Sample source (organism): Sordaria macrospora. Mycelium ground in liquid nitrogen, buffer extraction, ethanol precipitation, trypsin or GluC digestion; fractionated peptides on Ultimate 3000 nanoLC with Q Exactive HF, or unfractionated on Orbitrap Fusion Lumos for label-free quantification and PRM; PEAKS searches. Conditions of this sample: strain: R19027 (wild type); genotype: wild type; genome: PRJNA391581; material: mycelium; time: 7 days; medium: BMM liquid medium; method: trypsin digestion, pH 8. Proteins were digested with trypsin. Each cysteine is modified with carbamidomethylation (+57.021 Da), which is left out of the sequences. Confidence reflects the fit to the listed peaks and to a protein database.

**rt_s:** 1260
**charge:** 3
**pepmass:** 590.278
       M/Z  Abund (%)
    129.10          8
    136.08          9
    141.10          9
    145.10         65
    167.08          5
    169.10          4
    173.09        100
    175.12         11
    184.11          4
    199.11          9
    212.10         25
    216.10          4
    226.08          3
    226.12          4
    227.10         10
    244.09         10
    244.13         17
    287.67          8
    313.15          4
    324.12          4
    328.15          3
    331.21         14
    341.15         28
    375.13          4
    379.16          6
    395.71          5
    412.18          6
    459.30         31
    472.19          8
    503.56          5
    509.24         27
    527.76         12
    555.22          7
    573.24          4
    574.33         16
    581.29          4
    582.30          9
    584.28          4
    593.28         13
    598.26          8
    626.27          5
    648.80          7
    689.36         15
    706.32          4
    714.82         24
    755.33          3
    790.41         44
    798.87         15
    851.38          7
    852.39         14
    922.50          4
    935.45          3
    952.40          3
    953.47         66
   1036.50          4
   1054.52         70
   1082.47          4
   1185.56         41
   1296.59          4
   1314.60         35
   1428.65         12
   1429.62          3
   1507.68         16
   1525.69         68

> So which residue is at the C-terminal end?
Arginine, R.

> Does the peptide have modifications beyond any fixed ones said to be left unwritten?
Nope.

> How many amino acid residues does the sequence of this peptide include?
16 residues long.

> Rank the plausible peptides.
TAAPNEMTYTDDKGVR
Assignment confidence: secure, 99%
Other contenders: none

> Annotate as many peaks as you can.
b2: 173.09
y9: 1054.52
y13: 1525.69
y8: 953.47
a2: 145.10
y7: 790.41
y10: 1185.56
y11: 1314.60
y4: 459.30
int. PNE: 341.15
y13+++: 509.24
int. PN: 212.10
y12++: 714.82
b3: 244.13
y13-H2O: 1507.68
y5: 574.33
y6: 689.36
y14++: 798.87
y3: 331.21
y10++: 593.28
y12: 1428.65
y9++: 527.76
y1: 175.12
int. NE: 244.09
imm(Y): 136.08
int. AP-CO: 141.10
int. PNEM: 472.19
y5++: 287.67
y11-H2O++: 648.80
int. APNE: 412.18
y7++: 395.71
y12-NH3++: 706.32
int. PN-CO: 184.11
int. NE-CO: 216.10
int. NEM: 375.13
b3-H2O: 226.12
y11-H2O: 1296.59
int. AP: 169.10
y9-H2O: 1036.50
int. NE-H2O: 226.08
y8-H2O: 935.45